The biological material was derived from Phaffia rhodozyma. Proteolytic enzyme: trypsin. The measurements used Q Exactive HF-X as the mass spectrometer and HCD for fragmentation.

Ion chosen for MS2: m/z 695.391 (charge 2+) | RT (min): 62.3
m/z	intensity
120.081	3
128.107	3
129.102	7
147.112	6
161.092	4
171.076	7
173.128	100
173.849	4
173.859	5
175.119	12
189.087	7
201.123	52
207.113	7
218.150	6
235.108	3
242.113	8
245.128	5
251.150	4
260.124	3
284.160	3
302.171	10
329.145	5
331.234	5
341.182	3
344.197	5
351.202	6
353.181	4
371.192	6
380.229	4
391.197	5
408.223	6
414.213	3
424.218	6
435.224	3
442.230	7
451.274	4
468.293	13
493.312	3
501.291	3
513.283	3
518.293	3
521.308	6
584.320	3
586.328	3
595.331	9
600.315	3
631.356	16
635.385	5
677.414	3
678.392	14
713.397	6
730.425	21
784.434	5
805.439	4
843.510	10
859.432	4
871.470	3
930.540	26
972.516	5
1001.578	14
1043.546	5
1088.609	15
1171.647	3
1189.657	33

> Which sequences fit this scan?
TVTSASIVYHLAK (confident)

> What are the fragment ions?
129.102: y1-18, 147.112: y1, 161.092: internal-TS-28, 171.076: internal-TS-18, 173.128: a2, 189.087: internal-TS, 201.123: b2, 218.150: y2, 242.113: internal-TSA-18, 251.150: internal-HL, 260.124: internal-TSA, 284.160: b3-18, 302.171: b3, 331.234: y3, 371.192: b4-18, 414.213: internal-YHL, 442.230: b5-18, 468.293: y4, 501.291: y9^2, 513.283: internal-IVYH, 586.328: y11-18^2, 595.331: y11^2, 631.356: y5, 713.397: y6-17, 730.425: y6, 843.510: y7, 930.540: y8, 1001.578: y9, 1088.609: y10, 1171.647: y11-18, 1189.657: y11

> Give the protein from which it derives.
Atp dependent helicase (A0A0F7SIQ6), residues 497 to 509.